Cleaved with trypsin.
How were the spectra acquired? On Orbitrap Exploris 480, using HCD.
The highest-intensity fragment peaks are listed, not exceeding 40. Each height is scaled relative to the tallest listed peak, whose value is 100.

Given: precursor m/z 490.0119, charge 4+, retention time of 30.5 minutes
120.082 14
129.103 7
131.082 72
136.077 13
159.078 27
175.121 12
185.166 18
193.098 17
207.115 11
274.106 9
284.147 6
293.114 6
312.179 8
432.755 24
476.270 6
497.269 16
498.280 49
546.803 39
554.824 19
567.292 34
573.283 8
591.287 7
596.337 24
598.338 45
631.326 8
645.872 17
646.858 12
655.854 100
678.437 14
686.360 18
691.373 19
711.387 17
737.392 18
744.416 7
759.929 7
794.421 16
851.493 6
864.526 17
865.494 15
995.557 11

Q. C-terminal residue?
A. R (arginine).

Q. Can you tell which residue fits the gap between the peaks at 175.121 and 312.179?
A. The match is histidine (H): gap 137.058, residue mass 137.059.

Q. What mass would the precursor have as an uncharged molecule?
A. 1956.018 Da, which is the difference m/z − 1.00728 multiplied by 4.

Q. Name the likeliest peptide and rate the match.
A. GYFAPMVVVEGIRPEHR
ID confidence: 0.99

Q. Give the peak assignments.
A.
120.082 immonium F
136.077 immonium Y
175.121 y1
193.098 a2
312.179 y2
497.269 y8^2
546.803 y9^2
596.337 y10^2
645.872 y11^2
711.387 y12^2
759.929 y13^2

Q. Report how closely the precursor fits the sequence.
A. Referenced to the computed m/z of 490.0083, the error is +7.4 ppm.

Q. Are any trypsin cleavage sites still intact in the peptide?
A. No, none.

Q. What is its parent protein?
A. L-glutamate gamma-semialdehyde dehydrogenase (C3Y92_01280, A0A4V0YQD7, Solidesulfovibrio carbinolicus), residues 868 to 884.

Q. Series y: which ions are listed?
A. y1, y2, y8, y9, y10, y11, y12 and y13.